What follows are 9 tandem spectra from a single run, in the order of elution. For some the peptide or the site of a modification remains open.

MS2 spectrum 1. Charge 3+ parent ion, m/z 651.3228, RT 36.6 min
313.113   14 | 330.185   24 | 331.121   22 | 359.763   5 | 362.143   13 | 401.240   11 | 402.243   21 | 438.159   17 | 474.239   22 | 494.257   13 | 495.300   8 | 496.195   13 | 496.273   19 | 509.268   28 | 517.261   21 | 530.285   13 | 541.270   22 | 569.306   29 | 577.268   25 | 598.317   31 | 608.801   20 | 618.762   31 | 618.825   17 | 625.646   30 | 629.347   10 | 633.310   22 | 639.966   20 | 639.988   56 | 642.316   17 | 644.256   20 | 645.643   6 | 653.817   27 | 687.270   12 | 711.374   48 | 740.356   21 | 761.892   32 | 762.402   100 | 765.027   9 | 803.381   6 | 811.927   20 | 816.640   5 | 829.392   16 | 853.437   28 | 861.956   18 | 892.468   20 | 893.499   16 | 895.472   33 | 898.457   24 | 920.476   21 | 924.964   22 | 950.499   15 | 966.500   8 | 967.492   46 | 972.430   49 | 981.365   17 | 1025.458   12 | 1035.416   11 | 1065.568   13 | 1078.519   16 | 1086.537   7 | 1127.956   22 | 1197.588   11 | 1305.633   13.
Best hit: NDTVTVQEVATGKTETMK
Confidence: 0.90
Theoretical neutral mass: 1950.9568 Da
Precursor error: -5.2 ppm
Taxon: Flavobacterium johnsoniae
Precursor neutral mass: 1950.947 Da
Peaks accounted for:
313.113 b3-H2O
362.143 internal-ETM
401.240 internal-TVTV
711.374 y13^2
740.356 b7-H2O
761.892 y14^2
853.437 y16-NH3^2
861.956 y16^2
966.500 y9
1065.568 y10
1197.588 b12-H2O
1305.633 y12-NH3

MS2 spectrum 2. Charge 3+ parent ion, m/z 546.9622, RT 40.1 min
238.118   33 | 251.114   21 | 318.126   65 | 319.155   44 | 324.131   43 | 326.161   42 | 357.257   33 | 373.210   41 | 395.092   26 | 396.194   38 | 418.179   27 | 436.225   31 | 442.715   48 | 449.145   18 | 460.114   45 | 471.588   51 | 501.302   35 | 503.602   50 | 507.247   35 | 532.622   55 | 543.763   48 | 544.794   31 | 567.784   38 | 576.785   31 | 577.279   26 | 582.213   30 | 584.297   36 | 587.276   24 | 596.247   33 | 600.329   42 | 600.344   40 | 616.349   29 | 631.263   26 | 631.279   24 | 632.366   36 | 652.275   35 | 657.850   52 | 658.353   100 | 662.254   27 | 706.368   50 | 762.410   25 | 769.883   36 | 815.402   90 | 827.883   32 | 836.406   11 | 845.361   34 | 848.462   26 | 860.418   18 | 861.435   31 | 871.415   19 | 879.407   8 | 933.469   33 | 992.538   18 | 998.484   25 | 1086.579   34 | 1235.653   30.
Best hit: INPDLVKDENGSPIK
Confidence: 0.90
Theoretical neutral mass: 1637.8625 Da
Precursor error: +1.4 ppm
Precursor neutral mass: 1637.865 Da
Peaks accounted for:
357.257 y3
501.302 y5
600.329 y11^2
657.850 y12^2
706.368 y13^2
1086.579 y10

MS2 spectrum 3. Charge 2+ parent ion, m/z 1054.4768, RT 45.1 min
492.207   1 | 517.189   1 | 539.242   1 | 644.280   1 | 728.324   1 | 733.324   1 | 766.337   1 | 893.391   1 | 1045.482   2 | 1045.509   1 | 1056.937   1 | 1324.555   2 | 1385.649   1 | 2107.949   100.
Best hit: IDAGEASTFESTDMTGYKGK
Confidence: 0.60
Lower-ranked matches: another sequence or form (0.40)
Precursor neutral mass: 2106.939 Da
Peaks accounted for:
539.242 b6-H2O
644.280 b7
1045.482 p-H2O^2
1324.555 b13
2107.949 p

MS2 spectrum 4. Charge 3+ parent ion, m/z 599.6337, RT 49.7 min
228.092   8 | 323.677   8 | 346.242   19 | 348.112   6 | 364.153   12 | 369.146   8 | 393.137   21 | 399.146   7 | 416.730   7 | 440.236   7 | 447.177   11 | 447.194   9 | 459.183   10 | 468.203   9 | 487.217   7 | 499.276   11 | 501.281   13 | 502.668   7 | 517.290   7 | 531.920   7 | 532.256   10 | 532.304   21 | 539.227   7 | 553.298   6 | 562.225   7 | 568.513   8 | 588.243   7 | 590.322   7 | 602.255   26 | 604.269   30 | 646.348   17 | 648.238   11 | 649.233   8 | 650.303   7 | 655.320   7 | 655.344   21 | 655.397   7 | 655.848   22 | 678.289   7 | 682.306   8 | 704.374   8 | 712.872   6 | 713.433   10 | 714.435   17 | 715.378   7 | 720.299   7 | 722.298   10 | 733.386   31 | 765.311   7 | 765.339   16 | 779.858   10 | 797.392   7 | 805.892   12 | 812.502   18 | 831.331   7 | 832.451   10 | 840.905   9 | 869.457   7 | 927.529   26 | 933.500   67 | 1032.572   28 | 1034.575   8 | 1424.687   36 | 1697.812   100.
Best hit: VSWDNYVTVSNADAKK
Confidence: 0.99
Theoretical neutral mass: 1795.8741 Da
Precursor error: +2.9 ppm
Precursor neutral mass: 1795.879 Da
Peaks accounted for:
323.677 y6^2
346.242 y3
393.137 internal-DNY
416.730 y8^2
532.304 y5
602.255 b5
646.348 y6
655.344 y12^2
655.848 y12^2 iso1
715.378 y7-H2O
733.386 y7
765.311 b6
797.392 y14-NH3^2
805.892 y14^2
832.451 y8
840.905 y15-NH3^2
933.500 y9
1032.572 y10
1424.687 y13
1697.812 y15
Probable second peptide in the scan: NGVDVLVATPGR/2 at m/z 599.33, with y5 501.281, y7 713.433, y8 812.502, y9 927.529

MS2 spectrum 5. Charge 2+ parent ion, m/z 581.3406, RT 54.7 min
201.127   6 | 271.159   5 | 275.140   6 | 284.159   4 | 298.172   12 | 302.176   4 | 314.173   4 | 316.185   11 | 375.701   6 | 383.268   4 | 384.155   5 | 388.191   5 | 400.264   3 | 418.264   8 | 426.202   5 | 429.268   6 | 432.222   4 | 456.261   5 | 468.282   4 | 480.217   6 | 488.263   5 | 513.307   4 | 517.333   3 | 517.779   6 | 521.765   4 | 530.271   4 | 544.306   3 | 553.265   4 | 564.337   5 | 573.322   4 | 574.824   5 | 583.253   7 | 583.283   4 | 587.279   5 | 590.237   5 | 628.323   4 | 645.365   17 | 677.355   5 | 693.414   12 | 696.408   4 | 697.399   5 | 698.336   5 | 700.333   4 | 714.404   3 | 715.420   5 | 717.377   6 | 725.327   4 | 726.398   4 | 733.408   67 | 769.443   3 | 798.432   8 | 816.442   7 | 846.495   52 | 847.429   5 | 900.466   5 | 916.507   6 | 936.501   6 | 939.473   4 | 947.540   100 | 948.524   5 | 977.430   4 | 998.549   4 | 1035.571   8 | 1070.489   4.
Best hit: TITISEVAISK
Confidence: 0.99
Theoretical neutral mass: 1160.6653 Da
Precursor error: +1.2 ppm
Taxon: Flavobacterium johnsoniae
Precursor neutral mass: 1160.667 Da
Peaks accounted for:
298.172 b3-H2O
316.185 b3
418.264 y4
429.268 b4
517.333 y5
726.398 b7-H2O
733.408 y7
846.495 y8
947.540 y9

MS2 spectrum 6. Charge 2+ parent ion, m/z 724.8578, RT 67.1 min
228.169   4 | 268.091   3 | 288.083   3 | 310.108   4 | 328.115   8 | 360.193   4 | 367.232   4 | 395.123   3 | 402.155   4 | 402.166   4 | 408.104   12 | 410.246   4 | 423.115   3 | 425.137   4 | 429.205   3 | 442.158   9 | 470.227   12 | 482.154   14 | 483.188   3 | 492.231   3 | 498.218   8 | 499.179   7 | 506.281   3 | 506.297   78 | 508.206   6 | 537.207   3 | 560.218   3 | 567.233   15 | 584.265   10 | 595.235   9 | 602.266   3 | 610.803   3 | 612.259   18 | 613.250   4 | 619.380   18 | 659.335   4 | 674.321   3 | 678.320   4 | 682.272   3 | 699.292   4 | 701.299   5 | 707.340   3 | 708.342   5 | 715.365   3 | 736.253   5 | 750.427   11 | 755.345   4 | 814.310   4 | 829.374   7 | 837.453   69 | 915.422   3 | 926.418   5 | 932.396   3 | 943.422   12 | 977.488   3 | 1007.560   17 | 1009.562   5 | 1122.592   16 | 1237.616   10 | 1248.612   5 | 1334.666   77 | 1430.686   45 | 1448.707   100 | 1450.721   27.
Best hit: NPDDGISMIPYVK
Confidence: 0.99
Theoretical neutral mass: 1447.7017 Da
Precursor error: -0.5 ppm
Precursor neutral mass: 1447.701 Da
Peaks accounted for:
228.169 y2-H2O
288.083 internal-DDG
310.108 b3-NH3
328.115 internal-PDD
360.193 internal-PYV
425.137 b4-NH3
442.158 b4
482.154 b5-NH3
498.218 internal-PDDGI
499.179 b5
506.297 y4
584.265 a6
595.235 b6-NH3
610.803 y11-NH3^2
612.259 b6
619.380 y5
682.272 b7-NH3
699.292 b7
750.427 y6
837.453 y7
915.422 a9
943.422 b9
1007.560 y9
1122.592 y10
1237.616 y11
1334.666 y12
1448.707 p

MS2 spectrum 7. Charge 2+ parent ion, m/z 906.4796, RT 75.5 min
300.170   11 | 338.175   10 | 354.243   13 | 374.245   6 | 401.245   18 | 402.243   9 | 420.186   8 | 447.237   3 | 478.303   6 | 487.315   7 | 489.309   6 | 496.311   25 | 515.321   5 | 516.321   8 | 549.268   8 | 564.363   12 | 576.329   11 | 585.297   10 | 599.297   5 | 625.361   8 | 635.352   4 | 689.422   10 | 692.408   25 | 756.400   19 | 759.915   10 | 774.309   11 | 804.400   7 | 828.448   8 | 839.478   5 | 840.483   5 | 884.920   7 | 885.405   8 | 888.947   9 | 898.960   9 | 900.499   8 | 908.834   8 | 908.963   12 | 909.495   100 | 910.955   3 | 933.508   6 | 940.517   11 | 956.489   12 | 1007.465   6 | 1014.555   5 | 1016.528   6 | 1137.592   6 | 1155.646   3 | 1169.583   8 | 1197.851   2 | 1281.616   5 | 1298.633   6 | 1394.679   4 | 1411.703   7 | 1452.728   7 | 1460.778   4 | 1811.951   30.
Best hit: TTVVIENDTFGAILYR
Confidence: 0.90
Theoretical neutral mass: 1810.9465 Da
Precursor error: -1.0 ppm
Taxon: Flavobacterium johnsoniae
Precursor neutral mass: 1810.945 Da
Peaks accounted for:
338.175 y2
401.245 b4
496.311 b5-H2O
585.297 y10^2
625.361 b6-H2O
692.408 y6
839.478 y7
940.517 y8
1169.583 y10
1281.616 y11-NH3
1298.633 y11
1394.679 y12-NH3
1411.703 y12
1811.951 p

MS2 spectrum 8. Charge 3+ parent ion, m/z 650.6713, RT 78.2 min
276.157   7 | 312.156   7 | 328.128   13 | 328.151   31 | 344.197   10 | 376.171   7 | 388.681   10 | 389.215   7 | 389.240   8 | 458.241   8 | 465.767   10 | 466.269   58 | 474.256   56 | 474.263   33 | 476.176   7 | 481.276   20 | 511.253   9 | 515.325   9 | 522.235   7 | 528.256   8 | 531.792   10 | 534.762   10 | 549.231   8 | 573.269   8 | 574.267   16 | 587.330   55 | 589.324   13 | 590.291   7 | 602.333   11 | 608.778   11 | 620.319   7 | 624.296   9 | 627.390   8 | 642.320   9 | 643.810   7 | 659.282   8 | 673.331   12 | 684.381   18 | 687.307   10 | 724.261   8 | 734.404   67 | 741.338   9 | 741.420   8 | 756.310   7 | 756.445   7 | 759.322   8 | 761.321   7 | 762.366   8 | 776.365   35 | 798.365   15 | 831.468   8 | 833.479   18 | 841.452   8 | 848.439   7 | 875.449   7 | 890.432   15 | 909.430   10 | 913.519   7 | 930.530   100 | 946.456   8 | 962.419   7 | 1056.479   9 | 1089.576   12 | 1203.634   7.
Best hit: QVTFDQGIMPVFIPETK
Confidence: 0.90
Theoretical neutral mass: 1948.9968 Da
Precursor error: -2.4 ppm
Precursor neutral mass: 1948.992 Da
Peaks accounted for:
312.156 b3-NH3
328.151 internal-PET
344.197 internal-PVF
458.241 b4-H2O
465.767 y8^2
474.256 y4
573.269 b5-H2O
587.330 y5
734.404 y6
759.322 b7-NH3
776.365 b7
833.479 y7
913.519 y8-NH3
930.530 y8

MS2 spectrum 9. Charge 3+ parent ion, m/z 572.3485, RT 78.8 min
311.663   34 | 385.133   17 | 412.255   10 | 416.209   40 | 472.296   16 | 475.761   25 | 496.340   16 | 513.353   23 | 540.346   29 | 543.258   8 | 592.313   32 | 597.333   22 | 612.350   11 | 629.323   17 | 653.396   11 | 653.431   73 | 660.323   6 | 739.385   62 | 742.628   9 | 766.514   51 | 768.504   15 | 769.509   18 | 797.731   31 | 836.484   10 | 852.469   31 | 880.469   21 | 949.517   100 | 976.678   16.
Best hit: KAQIVILPIFLGSGMK
Confidence: 0.90
Theoretical neutral mass: 1714.0215 Da
Precursor error: +1.2 ppm
Taxon: Flavobacterium johnsoniae
Precursor neutral mass: 1714.024 Da
Peaks accounted for:
412.255 internal-AQIV
540.346 b5
592.313 y6
653.431 b6
739.385 y7
766.514 b7
852.469 y8
949.517 y9

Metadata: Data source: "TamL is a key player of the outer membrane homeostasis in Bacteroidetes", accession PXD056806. Sample source (organism): Flavobacterium johnsoniae. Recorded for this sample: medium: CYE medium. The digestion used trypsin. The instrument in this experiment was timsTOF Pro.